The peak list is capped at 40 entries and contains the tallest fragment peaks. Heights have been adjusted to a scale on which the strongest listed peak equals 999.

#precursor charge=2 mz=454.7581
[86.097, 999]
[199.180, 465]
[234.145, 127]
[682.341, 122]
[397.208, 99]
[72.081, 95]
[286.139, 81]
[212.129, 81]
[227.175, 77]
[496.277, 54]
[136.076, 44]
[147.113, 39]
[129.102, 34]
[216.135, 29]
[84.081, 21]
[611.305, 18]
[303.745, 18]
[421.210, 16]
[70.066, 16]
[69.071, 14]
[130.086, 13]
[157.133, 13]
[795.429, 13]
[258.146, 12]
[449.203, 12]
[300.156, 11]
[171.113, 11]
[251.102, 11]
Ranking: {"LIADVYSK": "99%"}
Molecular formula: C42H69N9O13
Precursor error: +0.2 ppm
Taxon: Fructobacillus tropaeoli
Observed mass: 907.502 Da
Annotation: {"y1+": 147.11, "y2+": 234.15, "y3+": 397.21, "y4+": 496.28, "y5+": 611.31, "y6+": 682.34, "y7+": 795.43, "b2+": 227.18, "y1-H2O+": 129.10, "y1-NH3+": 130.09, "y2-H2O+": 216.14, "a2+": 199.18, "int YS": 251.10, "int ADV": 286.14, "int IAD": 300.16, "int ADVY": 449.20, "immonium V": 72.08, "immonium K-NH3": 84.08, "immonium L/I": 86.10, "immonium Y": 136.08}

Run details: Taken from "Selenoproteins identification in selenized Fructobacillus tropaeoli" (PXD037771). Species sampled: Fructobacillus tropaeoli. Conditions of this sample: strain: CRL 2034; material: cell-free extract; medium: MRSf; time: 24 h growth; extract: size-exclusion chromatography selenium peak fraction, trypsin digest. The peptides result from digestion with trypsin. The spectra come from Q Exactive HF, and fragmentation was by HCD.